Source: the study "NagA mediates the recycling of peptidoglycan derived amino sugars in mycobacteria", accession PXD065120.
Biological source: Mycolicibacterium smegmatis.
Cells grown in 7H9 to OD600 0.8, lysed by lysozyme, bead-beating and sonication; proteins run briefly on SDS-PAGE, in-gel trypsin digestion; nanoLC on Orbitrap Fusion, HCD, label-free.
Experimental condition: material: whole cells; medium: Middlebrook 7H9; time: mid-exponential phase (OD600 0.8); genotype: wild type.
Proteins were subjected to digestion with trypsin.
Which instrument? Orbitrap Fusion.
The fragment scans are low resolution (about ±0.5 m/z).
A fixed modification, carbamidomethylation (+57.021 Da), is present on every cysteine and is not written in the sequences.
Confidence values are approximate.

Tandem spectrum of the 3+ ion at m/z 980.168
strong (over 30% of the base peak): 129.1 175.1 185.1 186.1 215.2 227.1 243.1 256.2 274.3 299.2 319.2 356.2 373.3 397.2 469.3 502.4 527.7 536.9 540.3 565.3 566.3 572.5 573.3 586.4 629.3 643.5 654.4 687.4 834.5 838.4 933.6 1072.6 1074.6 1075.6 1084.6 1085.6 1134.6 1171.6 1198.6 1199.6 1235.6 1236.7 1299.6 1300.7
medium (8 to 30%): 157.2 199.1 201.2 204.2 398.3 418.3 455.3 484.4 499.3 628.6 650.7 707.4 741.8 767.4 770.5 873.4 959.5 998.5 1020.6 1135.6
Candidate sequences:
1) LGKPEELASM(ox)VIELITNSYM(ox)NAEVVR (99%)
Modifications: oxidation on M10 and oxidation on M20
Monoisotopic mass: 2937.4827 Da
Explained intensity: 45%
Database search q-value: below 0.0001
Neutral mass: 2937.482 Da
Peak assignments: y1-18 at 157.2, y1 at 175.1, b4^2 at 199.1, y2-18 at 256.2, y2 at 274.3, b3 at 299.2, y3 at 373.3, y4-18 at 484.4, y8^2 at 499.3, y4 at 502.4, b10^2 at 536.9, y5 at 573.3, b11^2 at 586.4, b6 at 654.4, y6 at 687.4, b13^2 at 707.4, b7 at 767.4, y7 at 834.5, b8 at 838.4, y17-18^2 at 998.5, b10 at 1072.6, y9 at 1084.6, y9 13C at 1085.6, b11 at 1171.6, y10 at 1198.6, y10 13C at 1199.6, y11 at 1299.6, y11 13C at 1300.7